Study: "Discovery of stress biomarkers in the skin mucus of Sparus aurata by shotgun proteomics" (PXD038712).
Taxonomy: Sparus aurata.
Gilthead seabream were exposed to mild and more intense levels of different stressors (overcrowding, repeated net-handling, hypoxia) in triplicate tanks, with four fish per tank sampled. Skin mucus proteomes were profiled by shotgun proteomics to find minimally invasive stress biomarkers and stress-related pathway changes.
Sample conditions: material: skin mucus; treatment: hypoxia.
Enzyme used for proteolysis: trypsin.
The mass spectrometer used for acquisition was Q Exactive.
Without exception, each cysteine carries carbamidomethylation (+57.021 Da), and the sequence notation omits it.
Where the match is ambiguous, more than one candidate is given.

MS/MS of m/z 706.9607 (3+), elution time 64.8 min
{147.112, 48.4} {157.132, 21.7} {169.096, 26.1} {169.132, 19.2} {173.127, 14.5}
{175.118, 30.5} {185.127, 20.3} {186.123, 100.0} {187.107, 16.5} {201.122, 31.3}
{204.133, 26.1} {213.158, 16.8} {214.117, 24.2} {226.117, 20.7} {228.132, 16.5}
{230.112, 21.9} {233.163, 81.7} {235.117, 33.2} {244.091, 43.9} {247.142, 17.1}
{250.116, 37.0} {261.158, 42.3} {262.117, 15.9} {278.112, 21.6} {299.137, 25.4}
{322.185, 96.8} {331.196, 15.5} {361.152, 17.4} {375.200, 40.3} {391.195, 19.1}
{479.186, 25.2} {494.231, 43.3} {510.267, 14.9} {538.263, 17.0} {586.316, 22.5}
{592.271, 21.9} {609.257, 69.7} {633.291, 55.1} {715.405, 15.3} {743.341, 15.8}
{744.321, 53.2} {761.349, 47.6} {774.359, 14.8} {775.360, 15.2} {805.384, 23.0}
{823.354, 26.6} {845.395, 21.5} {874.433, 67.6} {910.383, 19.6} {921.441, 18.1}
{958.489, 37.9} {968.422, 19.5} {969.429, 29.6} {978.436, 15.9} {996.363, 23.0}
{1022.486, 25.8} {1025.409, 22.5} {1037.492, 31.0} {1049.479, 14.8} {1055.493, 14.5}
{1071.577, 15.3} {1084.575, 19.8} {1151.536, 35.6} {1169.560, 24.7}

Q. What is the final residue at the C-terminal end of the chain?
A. R (arginine).

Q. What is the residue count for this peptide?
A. Peptide length = 18 residues.

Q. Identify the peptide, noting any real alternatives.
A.
1. NVPHEDICEDSDVDGDFR (99%)

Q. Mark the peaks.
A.
* 175.118 = y1
* 186.123 = a2
* 214.117 = b2
* 322.185 = y2
* 479.186 = PHED internal
* 494.231 = y4
* 592.271 = PHEDI internal
* 609.257 = y5
* 805.384 = b7
* 823.354 = y7
* 910.383 = y8
* 1025.409 = y9
Probable co-eluting peptide: LFNYIQGNNSNK, charge 2, m/z 706.35; its peaks: y1 147.112, b2 261.158, b3 375.200, b4 538.263, y6 633.291, y7 761.349, y8 874.433, y9 1037.492, b10 1151.536